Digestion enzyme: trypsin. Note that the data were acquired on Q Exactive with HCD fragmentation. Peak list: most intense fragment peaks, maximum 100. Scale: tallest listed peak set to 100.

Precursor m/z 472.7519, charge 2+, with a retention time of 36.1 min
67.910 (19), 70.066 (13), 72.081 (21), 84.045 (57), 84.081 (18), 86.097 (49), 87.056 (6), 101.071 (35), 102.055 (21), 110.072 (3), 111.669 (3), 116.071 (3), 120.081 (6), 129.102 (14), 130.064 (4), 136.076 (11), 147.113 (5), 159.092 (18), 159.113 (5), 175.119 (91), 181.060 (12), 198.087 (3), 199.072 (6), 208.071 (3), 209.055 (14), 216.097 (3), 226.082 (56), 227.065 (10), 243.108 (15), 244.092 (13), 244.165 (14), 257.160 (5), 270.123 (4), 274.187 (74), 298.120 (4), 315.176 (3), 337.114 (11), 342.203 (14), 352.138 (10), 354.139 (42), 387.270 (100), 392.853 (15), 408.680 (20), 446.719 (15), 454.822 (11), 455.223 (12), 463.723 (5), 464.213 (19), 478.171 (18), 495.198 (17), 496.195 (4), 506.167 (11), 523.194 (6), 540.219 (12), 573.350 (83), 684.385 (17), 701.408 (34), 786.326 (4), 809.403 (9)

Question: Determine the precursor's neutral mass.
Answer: With 1.00728 as the proton mass, (m/z − 1.00728) × 2 = 943.489 Da.

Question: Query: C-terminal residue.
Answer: R (arginine).

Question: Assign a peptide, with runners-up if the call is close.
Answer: ENQWLVR
ID confidence: 99%
Could also be: none close

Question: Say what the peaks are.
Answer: imm. V = 72.081, imm. E-H2O = 84.045, imm. L/I = 86.097, imm. N = 87.056, imm. Q = 101.071, a1 = 102.055, imm. W = 159.092, y1 = 175.119, a2 = 216.097, b2-H2O = 226.082, b2-NH3 = 227.065, int. NQ = 243.108, b2 = 244.092, y2-NH3 = 257.160, y2 = 274.187, b3-H2O = 354.139, y3 = 387.270, b4-H2O = 540.219, y4 = 573.350, y5-NH3 = 684.385, y5 = 701.408

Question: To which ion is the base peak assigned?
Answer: Assignment for m/z 387.270: y3, i.e. the last 3 residues (LVR), charge 1+.

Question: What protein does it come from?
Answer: N-terminal acetyltransferase A complex subunit NAT1 (NAT1, P12945), residues 542 to 548.

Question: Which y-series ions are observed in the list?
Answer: y1, y2, y3, y4 and y5.